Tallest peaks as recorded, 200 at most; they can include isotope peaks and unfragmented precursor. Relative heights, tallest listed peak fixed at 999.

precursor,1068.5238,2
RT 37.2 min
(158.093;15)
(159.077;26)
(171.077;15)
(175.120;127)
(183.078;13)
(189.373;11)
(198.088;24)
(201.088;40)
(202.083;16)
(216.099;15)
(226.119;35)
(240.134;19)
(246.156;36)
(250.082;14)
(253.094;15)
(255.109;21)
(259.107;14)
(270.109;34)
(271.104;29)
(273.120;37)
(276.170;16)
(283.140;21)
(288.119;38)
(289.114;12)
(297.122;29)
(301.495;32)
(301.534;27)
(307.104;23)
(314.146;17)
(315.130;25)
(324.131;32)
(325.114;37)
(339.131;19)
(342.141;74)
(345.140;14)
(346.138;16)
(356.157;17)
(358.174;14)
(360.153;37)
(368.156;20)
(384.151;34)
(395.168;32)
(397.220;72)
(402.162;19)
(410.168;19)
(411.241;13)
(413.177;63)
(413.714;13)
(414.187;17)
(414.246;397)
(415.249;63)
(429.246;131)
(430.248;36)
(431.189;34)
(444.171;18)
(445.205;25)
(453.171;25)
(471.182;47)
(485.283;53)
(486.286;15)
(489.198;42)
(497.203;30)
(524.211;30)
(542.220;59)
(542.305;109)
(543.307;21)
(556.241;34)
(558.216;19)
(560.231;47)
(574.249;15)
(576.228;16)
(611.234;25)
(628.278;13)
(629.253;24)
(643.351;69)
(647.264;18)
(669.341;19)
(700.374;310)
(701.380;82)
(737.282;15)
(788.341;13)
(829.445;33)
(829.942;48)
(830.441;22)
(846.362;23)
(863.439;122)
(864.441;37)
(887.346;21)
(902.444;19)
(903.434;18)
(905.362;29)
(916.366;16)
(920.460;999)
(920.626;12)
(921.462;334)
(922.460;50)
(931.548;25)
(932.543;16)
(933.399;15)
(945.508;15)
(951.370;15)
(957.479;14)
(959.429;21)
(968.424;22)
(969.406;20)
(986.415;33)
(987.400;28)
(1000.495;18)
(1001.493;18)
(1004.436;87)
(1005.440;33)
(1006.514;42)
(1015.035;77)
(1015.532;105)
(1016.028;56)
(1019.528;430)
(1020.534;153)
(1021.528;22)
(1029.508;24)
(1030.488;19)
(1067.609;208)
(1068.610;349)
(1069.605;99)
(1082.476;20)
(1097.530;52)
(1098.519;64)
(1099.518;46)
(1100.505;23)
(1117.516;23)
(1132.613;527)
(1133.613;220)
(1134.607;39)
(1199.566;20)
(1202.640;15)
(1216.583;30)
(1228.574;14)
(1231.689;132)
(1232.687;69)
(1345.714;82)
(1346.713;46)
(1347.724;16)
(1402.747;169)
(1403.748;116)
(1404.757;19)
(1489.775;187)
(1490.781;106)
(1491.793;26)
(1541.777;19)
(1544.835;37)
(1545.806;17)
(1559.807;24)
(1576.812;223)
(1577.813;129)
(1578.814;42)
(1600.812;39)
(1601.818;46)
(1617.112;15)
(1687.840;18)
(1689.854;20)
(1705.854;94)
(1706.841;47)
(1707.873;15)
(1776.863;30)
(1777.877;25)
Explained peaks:
- y(1), 175.120
- y(2), 246.156
- y(4), 414.246
- y(5), 485.283
- y(6), 542.305
- y(7), 643.351
- y(8), 700.374
- y(9), 863.439
- y(10), 920.460
- y(11), 1019.528
- y(12), 1132.613
- y(13), 1231.689
- y(14), 1345.714
- y(15), 1402.747
- y(16), 1489.775
- y(17), 1576.812
- y(18), 1705.854
- b(2), 159.077
- b(3), 216.099
- b(4), 273.120
- b(5), 360.153
- b(6), 431.189
- b(7), 560.231
- b(8), 647.264
- b(11), 905.362
- b(12), 1004.436
- b(13), 1117.516
- b(14), 1216.583
- y(1)-NH3, 158.093
- y(4)-NH3, 397.220
- y(10)-H2O, 902.444
- y(10)-NH3, 903.434
- y(18)-H2O, 1687.840
- b(3)-H2O, 198.088
- b(4)-H2O, 255.109
- b(5)-H2O, 342.141
- b(6)-H2O, 413.177
- b(7)-H2O, 542.220
- b(8)-H2O, 629.253
- b(11)-H2O, 887.346
- b(12)-H2O, 986.415
- b(12)-NH3, 987.400
- b(14)-NH3, 1199.566
- AE-H2O internal, 183.078
- AE internal, 201.088
- SGG internal, 202.083
- GAP internal, 226.119
- APA internal, 240.134
- SAE-H2O internal, 270.109
- SAE internal, 288.119
- SGGS internal, 289.114
- GSAE internal, 345.140
- SSGN internal, 346.138
- SGNV internal, 358.174
- y(4) iso1, 415.249
- y(5) iso1, 486.286
- y(6) iso1, 543.307
- y(8) iso1, 701.380
- y(9) iso1, 864.441
- y(10) iso1, 921.462
- y(10) iso2, 922.460
- b(12) iso1, 1005.440
- y(11) iso1, 1020.534
- y(12) iso1, 1133.613
- y(12) iso2, 1134.607
- y(13) iso1, 1232.687
- y(14) iso1, 1346.713
- y(14) iso2, 1347.724
- y(15) iso1, 1403.748
- y(15) iso2, 1404.757
- y(16) iso1, 1490.781
- y(16) iso2, 1491.793
- y(17) iso1, 1577.813
- y(17) iso2, 1578.814
Best hit: ASGGSAESSGNVLVGYGTGAPAAR - almost certain, 99%
Mods: none | Elemental formula: C88H142N28O34 | Monoisotopic mass: 2135.0243 Da | Mass error: +4.1 ppm | Bonds covered: 21 of 23 | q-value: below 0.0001 | Measured neutral mass: 2135.033 Da

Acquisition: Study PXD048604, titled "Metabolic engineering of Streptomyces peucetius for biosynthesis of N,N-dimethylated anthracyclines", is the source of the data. The sample analysed here came from Streptomyces peucetius subsp. caesius. Proteins were subjected to digestion with trypsin. MS2 spectra: HCD, acquired on Q Exactive HF.